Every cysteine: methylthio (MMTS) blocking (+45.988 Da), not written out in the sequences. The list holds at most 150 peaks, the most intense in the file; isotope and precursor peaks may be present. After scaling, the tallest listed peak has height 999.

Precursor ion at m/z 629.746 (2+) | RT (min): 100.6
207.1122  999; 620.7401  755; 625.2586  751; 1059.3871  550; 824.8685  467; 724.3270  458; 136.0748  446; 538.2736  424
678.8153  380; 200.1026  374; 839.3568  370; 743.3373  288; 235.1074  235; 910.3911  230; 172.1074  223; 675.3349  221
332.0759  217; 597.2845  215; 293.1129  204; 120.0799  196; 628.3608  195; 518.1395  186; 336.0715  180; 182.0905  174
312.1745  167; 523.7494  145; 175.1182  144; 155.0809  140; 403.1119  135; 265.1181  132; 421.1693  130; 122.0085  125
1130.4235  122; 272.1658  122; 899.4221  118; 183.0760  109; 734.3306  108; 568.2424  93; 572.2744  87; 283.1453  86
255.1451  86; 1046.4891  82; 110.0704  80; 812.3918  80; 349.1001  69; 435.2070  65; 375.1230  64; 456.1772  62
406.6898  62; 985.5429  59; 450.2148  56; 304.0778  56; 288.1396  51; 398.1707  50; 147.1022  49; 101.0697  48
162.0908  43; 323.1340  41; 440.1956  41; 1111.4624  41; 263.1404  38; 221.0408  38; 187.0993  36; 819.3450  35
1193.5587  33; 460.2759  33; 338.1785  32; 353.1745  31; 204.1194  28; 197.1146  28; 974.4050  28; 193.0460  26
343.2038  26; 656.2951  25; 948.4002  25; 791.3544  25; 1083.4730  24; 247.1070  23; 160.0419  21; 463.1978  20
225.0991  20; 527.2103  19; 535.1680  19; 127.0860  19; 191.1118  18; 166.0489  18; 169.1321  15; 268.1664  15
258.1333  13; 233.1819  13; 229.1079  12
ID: QACADVGFCPR (prob. 0.99)
Formula: C50H79N15O15S4
Theoretical neutral mass: 1257.4763 Da
Share of listed intensity explained: 44%
Cleavages seen: 9 of 10
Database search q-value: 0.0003
Protein: Saposin B-type domain-containing protein (HPBE_LOCUS27080, A0A183GWL0)
Residues the ladder does not order: C9-P10
Fragment annotation:
- 175.1182: y_1
- 421.1693: y_3
- 568.2424: y_4
- 625.2586: y_5
- 724.3270: y_6
- 839.3568: y_7
- 910.3911: y_8
- 1059.3871: y_9
- 1130.4235: y_10
- 200.1026: b_2
- 349.1001: b_3
- 535.1680: b_5
- 255.1451: y_2-NH3
- 182.0905: b_2-H2O
- 183.0760: b_2-NH3
- 332.0759: b_3-NH3
- 403.1119: b_4-NH3
- 518.1395: b_5-NH3
- 101.0697: a_1
- 172.1074: a_2
- 620.7401: prec-H2O++
- 193.0460: internal-AC-CO
- 221.0408: internal-AC
- 120.0799: imm. F

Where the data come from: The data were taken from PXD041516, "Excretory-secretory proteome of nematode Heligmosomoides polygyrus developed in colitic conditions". Sample: Heligmosomoides polygyrus bakeri. Proteolysis was carried out with trypsin. MS instrument: LTQ Orbitrap Elite.